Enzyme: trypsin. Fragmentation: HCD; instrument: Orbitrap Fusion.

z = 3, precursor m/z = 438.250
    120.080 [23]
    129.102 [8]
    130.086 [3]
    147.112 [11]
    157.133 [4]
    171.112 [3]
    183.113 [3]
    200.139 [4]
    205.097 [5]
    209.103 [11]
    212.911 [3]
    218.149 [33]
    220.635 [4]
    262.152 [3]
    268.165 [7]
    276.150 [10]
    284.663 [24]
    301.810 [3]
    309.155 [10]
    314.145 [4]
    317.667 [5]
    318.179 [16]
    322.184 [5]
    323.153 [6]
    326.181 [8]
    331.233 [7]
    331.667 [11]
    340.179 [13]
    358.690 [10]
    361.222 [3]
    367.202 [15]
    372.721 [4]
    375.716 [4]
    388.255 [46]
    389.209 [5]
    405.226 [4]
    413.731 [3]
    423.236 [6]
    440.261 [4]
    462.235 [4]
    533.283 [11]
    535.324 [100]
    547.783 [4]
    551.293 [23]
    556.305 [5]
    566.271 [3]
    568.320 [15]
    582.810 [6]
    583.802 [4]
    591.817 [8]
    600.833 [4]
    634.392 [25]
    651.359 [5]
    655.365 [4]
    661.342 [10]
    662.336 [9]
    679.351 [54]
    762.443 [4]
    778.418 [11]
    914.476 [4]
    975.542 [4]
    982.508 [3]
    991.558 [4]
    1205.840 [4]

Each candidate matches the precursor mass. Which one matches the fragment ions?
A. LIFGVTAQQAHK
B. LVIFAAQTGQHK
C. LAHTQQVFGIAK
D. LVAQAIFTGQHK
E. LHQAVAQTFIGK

Which one? C, LAHTQQVFGIAK. How many b and y ions match? 1 for A, 1 for B, 17 for C, 1 for D and 1 for E.

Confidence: high, 99%
Peak assignments:
y1: 147.11
y2: 218.15
y3: 331.23
y4: 388.26
y5: 535.32
y5++: 268.17
y6: 634.39
y7: 762.44
y9: 991.56
b3: 322.18
b4: 423.24
b5: 551.29
b5++: 276.15
b6: 679.35
b6++: 340.18
b7: 778.42
b9: 982.51
y1-H2O: 129.10
y1-NH3: 130.09
y2-H2O: 200.14
y11-NH3++: 591.82
b4-H2O: 405.23
b5-H2O: 533.28
b6-H2O: 661.34
b6-NH3++: 331.67
a2: 157.13
a6: 651.36
internal-GI: 171.11
internal-FG: 205.10
internal-AH: 209.10
internal-FGI: 318.18
immonium F: 120.08